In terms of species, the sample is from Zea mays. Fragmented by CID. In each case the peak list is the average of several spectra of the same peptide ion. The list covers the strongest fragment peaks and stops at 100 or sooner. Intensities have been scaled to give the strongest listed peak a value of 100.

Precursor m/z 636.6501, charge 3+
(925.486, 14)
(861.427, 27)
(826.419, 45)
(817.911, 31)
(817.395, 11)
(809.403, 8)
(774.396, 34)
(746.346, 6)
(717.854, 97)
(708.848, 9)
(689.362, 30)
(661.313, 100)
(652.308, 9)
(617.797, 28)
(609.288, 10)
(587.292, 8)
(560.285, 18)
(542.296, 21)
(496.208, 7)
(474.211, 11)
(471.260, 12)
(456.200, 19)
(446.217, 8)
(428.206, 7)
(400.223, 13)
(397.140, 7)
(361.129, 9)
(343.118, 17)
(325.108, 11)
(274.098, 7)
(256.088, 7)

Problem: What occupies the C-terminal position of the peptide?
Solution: Arginine, R.

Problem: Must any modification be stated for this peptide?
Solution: Yes. Reportable: deamidation on N8.

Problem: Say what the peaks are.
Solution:
400.223,y4
471.260,y5 +A
542.296,y6 +A
689.362,y7 +F
826.419,y8 +H
925.486,y9 +V
560.285,y11++ +GH
617.797,y12++ +N(deam)
661.313,y13++ +S
717.854,y14++ +L
774.396,y15++ +L
817.911,y16++ +S
861.427,y17++ +S
274.098,b3 +DAS
361.129,b4 +S
474.211,b5 +L
587.292,b6 +L
609.288,y12-NH3++
652.308,y13-H2O++
708.848,y14-H2O++
256.088,b3-H2O
343.118,b4-H2O
456.200,b5-H2O
446.217,a5
397.140,internal SN(deam)GH

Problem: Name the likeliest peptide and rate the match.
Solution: DASSLLSN(deam)GHVHFAAPAGR 99%

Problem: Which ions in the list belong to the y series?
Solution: y4, y5, y6, y7, y8, y9, y11, y12, y13, y14, y15, y16 and y17.

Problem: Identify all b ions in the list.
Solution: b3, b4, b5 and b6.

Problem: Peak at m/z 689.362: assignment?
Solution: The annotation at m/z 689.362 is y7, which stands for the last 7 residues (FAAPAGR), charge 1+.

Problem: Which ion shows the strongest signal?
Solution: The ion observed at m/z 661.313 is y13++. It represents the last 13 residues (SNGHVHFAAPAGR), charge 2+.